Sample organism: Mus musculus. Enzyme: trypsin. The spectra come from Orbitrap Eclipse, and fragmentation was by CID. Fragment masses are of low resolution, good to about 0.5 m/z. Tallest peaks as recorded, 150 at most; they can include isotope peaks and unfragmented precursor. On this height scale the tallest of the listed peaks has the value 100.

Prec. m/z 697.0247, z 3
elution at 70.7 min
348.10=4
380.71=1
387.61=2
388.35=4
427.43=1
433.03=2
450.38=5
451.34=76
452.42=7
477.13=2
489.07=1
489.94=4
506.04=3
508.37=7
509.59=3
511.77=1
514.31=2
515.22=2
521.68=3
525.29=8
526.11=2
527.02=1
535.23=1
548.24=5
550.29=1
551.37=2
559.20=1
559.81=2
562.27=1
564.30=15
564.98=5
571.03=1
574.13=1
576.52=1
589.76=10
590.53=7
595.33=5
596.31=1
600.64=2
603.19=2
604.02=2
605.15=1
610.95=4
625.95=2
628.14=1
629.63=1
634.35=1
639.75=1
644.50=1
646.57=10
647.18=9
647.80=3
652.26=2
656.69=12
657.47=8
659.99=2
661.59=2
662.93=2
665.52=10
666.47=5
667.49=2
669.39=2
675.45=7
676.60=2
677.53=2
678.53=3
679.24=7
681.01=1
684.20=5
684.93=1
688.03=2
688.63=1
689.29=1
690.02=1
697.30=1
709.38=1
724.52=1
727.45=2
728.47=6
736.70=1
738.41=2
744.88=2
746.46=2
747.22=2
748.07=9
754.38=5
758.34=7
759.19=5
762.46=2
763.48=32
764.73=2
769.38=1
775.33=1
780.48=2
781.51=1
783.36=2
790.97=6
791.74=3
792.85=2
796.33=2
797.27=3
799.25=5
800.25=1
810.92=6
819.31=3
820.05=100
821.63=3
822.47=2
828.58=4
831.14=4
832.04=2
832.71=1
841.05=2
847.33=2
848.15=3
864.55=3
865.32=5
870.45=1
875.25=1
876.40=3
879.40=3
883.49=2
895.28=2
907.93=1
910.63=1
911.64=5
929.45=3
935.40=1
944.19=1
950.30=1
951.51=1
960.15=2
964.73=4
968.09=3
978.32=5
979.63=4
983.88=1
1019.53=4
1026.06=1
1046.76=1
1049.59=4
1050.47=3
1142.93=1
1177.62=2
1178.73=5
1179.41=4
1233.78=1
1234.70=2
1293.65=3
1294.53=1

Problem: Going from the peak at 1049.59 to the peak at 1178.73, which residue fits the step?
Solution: Subtraction gives 129.14, which matches the residue mass of glutamate (E) (129.04).

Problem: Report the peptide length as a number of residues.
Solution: 13 residues.

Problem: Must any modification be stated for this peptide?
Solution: Yes, it has a TMTpro tag on the N-terminus and a TMTpro tag on K13.

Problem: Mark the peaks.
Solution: 451.34 y1, 564.30 y2, 828.58 y12++, 865.32 b5, 1049.59 b7, 1178.73 b8, 589.76 b8++, 1293.65 b9, 647.18 b9++, 763.48 b11++, 820.05 b12++, 675.45 y3-H2O, 452.42 y1 isotope, 676.60 y3-H2O isotope, 1050.47 b7 isotope, 1294.53 b9 isotope

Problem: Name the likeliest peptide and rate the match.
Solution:
1) (+304.21)-ESNTELAEDCEIK(+304.21), almost certain, 99%